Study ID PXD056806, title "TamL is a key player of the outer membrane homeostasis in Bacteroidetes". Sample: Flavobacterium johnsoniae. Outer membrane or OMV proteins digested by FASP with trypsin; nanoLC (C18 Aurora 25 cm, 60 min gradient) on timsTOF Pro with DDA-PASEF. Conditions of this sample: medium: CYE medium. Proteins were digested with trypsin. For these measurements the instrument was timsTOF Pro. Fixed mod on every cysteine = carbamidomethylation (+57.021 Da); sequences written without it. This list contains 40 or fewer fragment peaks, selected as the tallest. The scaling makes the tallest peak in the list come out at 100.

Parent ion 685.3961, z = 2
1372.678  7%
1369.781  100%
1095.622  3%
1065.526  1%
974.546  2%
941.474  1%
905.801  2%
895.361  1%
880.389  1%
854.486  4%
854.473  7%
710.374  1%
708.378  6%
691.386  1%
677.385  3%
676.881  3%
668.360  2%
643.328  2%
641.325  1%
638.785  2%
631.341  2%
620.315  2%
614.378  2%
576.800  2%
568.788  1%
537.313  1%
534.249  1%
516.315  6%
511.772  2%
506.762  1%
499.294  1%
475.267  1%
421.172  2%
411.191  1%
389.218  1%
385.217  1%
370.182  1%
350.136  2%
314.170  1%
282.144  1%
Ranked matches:
  RLQEIVDLQQK (90%)
Chemical formula: C59H104N18O19; Calculated mass: 1368.7725 Da; Mass error: +3.7 ppm; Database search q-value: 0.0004; From protein: tRNA-2-methylthio-N(6)-dimethylallyladenosine synthase (miaB, A5FIU2); Location: 396-406; Taxon: Flavobacterium johnsoniae
Peak annotations: 385.22 -> y3-H2O; 475.27 -> b8-H2O^2; 499.29 -> y4-NH3; 516.32 -> y4; 631.34 -> y5; 676.88 -> precursor-NH3^2; 677.39 -> precursor-NH3^2 M+1; 854.47 -> b7; 1095.62 -> b9; 1369.78 -> precursor